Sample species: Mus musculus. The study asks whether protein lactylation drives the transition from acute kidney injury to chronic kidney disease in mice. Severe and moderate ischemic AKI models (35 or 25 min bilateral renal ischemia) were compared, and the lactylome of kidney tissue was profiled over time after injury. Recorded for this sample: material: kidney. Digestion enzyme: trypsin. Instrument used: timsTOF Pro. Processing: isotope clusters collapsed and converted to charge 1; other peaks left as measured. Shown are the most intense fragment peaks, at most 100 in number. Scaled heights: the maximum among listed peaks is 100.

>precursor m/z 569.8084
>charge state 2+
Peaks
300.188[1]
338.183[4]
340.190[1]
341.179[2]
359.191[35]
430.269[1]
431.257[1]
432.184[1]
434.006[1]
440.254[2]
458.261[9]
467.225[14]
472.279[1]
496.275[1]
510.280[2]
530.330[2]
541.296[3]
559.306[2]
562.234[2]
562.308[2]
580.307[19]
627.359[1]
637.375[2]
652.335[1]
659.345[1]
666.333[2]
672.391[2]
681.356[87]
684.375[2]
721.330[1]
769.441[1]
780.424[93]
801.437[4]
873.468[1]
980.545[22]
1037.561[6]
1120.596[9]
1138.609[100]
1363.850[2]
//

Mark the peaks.
338.183 [y2 +YR] | 467.225 [y3 +E] | 580.307 [y4 +L] | 681.356 [y5 +T] | 341.179 [y5^2+] | 780.424 [y6 +V] | 980.545 [y7 +K(+72.02)] | 1037.561 [y8 +G] | 359.191 [b3 +TGK(+72.02)] | 458.261 [b4 +V] | 559.306 [b5 +T] | 672.391 [b6 +L] | 801.437 [b7 +E] | 510.280 [y8-H2O^2+] | 440.254 [b4-H2O] | 541.296 [b5-H2O] | 430.269 [a4] | 1138.609 [p]

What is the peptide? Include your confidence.
TGK(+72.02)VTLEYR
Chance of being right: 0.90

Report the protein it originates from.
Succinate dehydrogenase [ubiquinone] flavoprotein subunit, mitochondrial (Sdha, Q8K2B3), residues 634 to 642.

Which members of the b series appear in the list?
b3, b4, b5, b6 and b7.